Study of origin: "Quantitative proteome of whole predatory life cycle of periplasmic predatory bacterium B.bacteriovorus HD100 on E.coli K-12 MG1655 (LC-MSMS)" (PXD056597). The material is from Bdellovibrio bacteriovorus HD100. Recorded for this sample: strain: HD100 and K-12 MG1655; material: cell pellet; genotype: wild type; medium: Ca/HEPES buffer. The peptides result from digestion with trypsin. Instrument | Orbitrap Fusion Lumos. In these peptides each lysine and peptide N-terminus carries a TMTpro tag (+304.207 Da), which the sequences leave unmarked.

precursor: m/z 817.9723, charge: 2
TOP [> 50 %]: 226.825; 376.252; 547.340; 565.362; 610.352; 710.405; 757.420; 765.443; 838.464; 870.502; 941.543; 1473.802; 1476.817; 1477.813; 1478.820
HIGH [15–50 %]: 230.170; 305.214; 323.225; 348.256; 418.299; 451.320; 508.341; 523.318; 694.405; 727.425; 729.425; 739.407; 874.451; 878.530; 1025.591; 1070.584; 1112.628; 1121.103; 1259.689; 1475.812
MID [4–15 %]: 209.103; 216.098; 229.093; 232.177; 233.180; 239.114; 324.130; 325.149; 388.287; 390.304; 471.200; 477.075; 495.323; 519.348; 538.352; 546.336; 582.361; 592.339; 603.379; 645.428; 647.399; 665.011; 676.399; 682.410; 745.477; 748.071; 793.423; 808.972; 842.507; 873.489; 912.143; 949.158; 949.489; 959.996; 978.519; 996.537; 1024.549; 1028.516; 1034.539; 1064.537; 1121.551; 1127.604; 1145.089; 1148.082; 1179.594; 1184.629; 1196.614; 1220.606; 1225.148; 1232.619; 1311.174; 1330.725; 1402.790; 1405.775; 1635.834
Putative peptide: AFSFIAEGGK
Estimated confidence: 0.99
Mods: only the fixed ones
Calculated monoisotopic mass: 1633.9325 Da
Matched intensity: 47%
Backbone bonds with an ion: 9 of 9
Measured neutral mass: 1633.930 Da
Order not fixed by the main ion series: none
Annotation:
- 305.214: whole tag
- 348.256: a1
- 376.252: b1
- 451.320: y1
- 495.323: a2
- 508.341: y2
- 523.318: b2
- 565.362: y3
- 582.361: a3
- 592.339: b3-H2O
- 610.352: b3
- 676.399: y4-H2O
- 694.405: y4
- 729.425: a4
- 739.407: b4-H2O
- 757.420: b4
- 765.443: y5
- 808.972: precursor-H2O^2
- 842.507: a5
- 870.502: b5
- 878.530: y6
- 941.543: b6
- 1025.591: y7
- 1070.584: b7
- 1112.628: y8
- 1127.604: b8
- 1184.629: b9
- 1259.689: y9